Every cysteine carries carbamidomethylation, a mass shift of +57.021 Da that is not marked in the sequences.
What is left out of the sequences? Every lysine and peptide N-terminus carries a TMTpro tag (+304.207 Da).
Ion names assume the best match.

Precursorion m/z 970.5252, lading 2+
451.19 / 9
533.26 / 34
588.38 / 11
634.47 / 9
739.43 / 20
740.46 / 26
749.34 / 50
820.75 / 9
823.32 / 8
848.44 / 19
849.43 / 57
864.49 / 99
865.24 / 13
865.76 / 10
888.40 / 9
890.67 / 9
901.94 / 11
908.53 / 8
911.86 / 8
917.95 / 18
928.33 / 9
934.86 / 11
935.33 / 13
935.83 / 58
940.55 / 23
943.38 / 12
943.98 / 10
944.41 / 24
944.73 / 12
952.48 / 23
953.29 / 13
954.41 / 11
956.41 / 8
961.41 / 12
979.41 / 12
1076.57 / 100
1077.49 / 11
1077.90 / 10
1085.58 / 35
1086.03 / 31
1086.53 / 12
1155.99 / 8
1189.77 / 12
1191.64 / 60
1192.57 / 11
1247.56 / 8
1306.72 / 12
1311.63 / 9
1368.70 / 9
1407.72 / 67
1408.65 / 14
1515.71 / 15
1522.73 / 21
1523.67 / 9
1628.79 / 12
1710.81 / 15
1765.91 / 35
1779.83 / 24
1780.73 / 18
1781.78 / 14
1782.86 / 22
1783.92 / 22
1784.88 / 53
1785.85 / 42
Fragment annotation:
- 588.38: y4
- 864.49: y6
- 979.41: y7
- 1191.64: y9
- 1306.72: y10
- 1407.72: y11
- 1522.73: y12
- 533.26: b2
- 634.47: b3
- 749.34: b4
- 848.44: b5
- 1076.57: b7
- 1189.77: b8
- 1515.71: b10
- 1628.79: b11
- 1765.91: b12
- 1077.49: b7 isotope
- 1192.57: y9 isotope
- 1408.65: y11 isotope
- 1523.67: y12 isotope
Call: LDTDVIDLYYLHR - 99%
Chemical formula: C83[13C]7H139N19[15N]2O26; Calculated monoisotopic mass: 1939.0376 Da; Share of listed intensity explained: 44%; Cleavages seen: 12 of 12; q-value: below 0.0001; From protein: Aldo-keto reductase (KY5_2459c, A0A291Q7M1); Protein positions: 134-146; Organism: Streptomyces formicae; Measured neutral mass: 1939.036 Da; Order not fixed by the main ion series: none

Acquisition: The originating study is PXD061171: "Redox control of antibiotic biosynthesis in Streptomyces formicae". Species of origin: Streptomyces formicae. Sample conditions: material: whole-cell biomass; medium: SFM agar; time: 5 days growth. The proteins underwent trypsin digestion. Instrument: Orbitrap Eclipse (fragmentation by CID). Fragment m/z values are accurate only to about 0.5.